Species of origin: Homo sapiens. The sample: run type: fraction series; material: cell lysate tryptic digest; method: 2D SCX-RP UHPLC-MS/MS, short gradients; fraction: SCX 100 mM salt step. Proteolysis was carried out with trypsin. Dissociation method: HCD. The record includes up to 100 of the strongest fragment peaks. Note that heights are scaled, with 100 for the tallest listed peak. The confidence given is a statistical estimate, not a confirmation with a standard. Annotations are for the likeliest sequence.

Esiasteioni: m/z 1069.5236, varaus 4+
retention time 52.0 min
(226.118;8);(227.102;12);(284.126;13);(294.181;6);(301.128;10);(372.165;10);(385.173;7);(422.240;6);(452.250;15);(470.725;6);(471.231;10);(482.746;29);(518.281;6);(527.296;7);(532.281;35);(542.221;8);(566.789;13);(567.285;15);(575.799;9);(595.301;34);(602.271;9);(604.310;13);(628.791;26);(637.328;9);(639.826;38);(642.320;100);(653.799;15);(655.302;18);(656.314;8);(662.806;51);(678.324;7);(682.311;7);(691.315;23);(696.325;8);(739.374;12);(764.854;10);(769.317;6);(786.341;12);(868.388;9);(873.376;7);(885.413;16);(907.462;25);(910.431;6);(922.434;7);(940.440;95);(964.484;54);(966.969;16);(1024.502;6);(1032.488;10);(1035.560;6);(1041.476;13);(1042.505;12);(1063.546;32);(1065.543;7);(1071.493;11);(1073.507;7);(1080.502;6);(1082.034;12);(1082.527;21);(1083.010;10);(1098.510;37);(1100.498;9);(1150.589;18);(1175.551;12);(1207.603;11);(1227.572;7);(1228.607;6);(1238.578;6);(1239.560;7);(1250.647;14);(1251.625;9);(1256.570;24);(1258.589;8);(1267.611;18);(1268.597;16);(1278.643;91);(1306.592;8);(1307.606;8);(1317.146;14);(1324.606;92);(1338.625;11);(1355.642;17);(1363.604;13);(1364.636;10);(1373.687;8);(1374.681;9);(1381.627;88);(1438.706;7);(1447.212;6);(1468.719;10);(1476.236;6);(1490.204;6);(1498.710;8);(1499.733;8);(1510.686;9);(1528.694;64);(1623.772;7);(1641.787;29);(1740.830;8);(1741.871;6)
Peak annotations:
  294.181 y2 +FK
  452.250 y4 +GT
  567.285 y5 +D
  696.325 y6 +E
  940.440 y8 +PF
  470.725 y8^2
  1041.476 y9 +T
  1098.510 y10 +G
  1324.606 y12 +PE
  662.806 y12^2
  1381.627 y13 +G
  691.315 y13^2
  1528.694 y14 +F
  764.854 y14^2
  1641.787 y15 +I
  1740.830 y16 +V
  1498.710 y27^2
  527.296 b4
  642.320 b5 +D
  739.374 b6 +P
  907.462 b8 +PA
  964.484 b9 +G
  482.746 b9^2
  1063.546 b10 +V
  532.281 b10^2
  1150.589 b11 +S
  575.799 b11^2
  1207.603 b12 +G
  604.310 b12^2
  1278.643 b13 +A
  639.826 b13^2
  910.431 b18^2
  966.969 b19^2 +I
  1032.488 b20^2 +M
  1082.034 b21^2 +V
  1267.611 b24^2 +WNA
  1317.146 b25^2 +V
  1373.687 b26^2 +I
  1447.212 b27^2 +F
  922.434 y8-H2O
  1080.502 y10-H2O
  1306.592 y12-H2O
  653.799 y12-H2O^2
  1363.604 y13-H2O
  682.311 y13-H2O^2
  1510.686 y14-H2O
  1623.772 y15-H2O
  1490.204 y27-NH3^2
  566.789 b11-H2O^2
  595.301 b12-H2O^2
  1073.507 b21-NH3^2
  1258.589 b24-H2O^2
  1438.706 b27-NH3^2
  1035.560 a10
  1250.647 a13
  226.118 PAG internal
  227.102 PE internal
  284.126 GPE internal
  301.128 WN internal
  372.165 WNA internal
  385.173 APSE internal
  422.240 PPAGV internal
  542.221 PSENN internal
  655.302 PSENNI internal
  471.231 y8^2+i
  1082.527 b21^2+i
  1307.606 y12-H2O+i
Sequences that fit:
#1 RLQEDPPAGVSGAPSENNIMVWNAVIFGPEGTPFEDGTFK picked at isotope +1 (confidence 90%)
Elemental formula: C191H285N49O61S | Explained intensity: 81% | Protein: Ubiquitin-conjugating enzyme E2 A (UBE2A, P49459) | Residues: 15-54 | Organism: Homo sapiens | Measured neutral mass: 4274.065 Da (M+1 peak) | Order not shown by the fragments: R1-E4, P7-A8, P14-N18, W22-A24, P29-E30, P33-F34, G37-T38, F39-K40